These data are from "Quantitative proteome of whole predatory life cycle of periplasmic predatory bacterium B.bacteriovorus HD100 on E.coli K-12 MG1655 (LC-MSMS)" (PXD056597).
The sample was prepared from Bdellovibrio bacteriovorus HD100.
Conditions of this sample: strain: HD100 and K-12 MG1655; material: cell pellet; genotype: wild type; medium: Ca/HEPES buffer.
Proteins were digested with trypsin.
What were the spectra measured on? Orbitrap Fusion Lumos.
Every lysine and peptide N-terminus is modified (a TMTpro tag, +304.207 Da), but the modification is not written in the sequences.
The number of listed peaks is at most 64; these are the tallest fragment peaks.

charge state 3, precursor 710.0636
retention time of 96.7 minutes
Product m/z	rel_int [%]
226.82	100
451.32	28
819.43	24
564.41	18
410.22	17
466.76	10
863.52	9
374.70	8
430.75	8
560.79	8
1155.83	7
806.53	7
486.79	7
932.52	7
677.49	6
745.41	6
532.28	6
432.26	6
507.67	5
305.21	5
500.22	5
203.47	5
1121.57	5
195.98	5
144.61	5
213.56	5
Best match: TPMNAIMGMAELLK (confidence 90%)
Chemical formula: C81[13C]14H164N18[15N]4O25S3
Calculated monoisotopic mass: 2127.1751 Da
Intensity explained: 30%
Backbone bonds with an ion: 6 of 13
Protein: Sensory/regulatory protein RpfC (Bd0300, Q6MR01)
Location: 767-780
Taxon: Bdellovibrio bacteriovorus
Observed mass: 2127.169 Da
Order taken from the database: T1-A5, M7-A10
Explained peaks: 305.21: intact tag, 451.32: y1, 564.41: y2, 677.49: y3, 806.53: y4, 819.43: b5, 932.52: b6